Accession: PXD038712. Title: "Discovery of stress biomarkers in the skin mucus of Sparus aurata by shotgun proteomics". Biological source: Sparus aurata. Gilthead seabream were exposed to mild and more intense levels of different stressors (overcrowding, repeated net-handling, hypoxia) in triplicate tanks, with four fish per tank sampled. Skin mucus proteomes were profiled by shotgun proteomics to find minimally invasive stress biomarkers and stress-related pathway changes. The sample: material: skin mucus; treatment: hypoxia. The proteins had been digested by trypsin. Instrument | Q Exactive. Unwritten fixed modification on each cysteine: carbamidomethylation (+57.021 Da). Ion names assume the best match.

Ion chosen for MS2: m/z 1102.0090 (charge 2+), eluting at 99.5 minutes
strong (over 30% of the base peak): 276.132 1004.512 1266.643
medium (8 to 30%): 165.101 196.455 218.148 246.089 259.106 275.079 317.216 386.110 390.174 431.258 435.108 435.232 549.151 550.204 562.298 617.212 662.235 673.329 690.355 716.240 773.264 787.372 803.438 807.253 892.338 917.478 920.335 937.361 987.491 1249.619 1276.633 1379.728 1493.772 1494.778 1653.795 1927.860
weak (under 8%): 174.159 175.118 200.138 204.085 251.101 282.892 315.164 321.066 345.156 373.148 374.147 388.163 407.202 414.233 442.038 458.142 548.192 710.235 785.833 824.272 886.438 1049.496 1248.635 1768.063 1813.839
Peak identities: y2 +AK (218.148); y3 +V (317.216); y4 +N (431.258); y5 +M (562.298); y6 +Q (690.355); y7 +L (803.438); y8 +N (917.478); y9 +S (1004.512); y11 +YV (1266.643); y12 +I (1379.728); y13 +N (1493.772); y14 +C (1653.795); y15 +C (1813.839); y16 +N (1927.860); b2 +FQ (276.132); b3 +N (390.174); b4 +C (550.204); b5 +C (710.235); b6 +N (824.272); b7 +I (937.361); y2-H2O (200.138); y4-NH3 (414.233); y6-NH3 (673.329); y9-NH3 (987.491); y11-H2O (1248.635); y11-NH3 (1249.619); b2-NH3 (259.106); b3-NH3 (373.148); b6-NH3 (807.253); b7-NH3 (920.335); int(MN) (246.089); int(NC) (275.079); int(SNL) (315.164); int(CC) (321.066); int(MNV) (345.156); int(QMN) (374.147); int(CNI) (388.163); int(NCC) (435.108); int(CCNI) (548.192); int(NCCN) (549.151); y13 iso1 (1494.778)
Call: FQNCCNIYVSNLQMNVAK (confidence 0.99)
Chemical formula: C93H147N27O29S3 | Calculated mass: 2202.0020 Da | Explained intensity: 77% | From protein: B30.2/SPRY domain-containing protein (LOC115570778, A0A671Y0X7) | Location: 310-327 | Protein's organism: Sparus aurata | Precursor neutral mass: 2202.003 Da | Residues the ladder does not order: F1-Q2, Y8-V9, A17-K18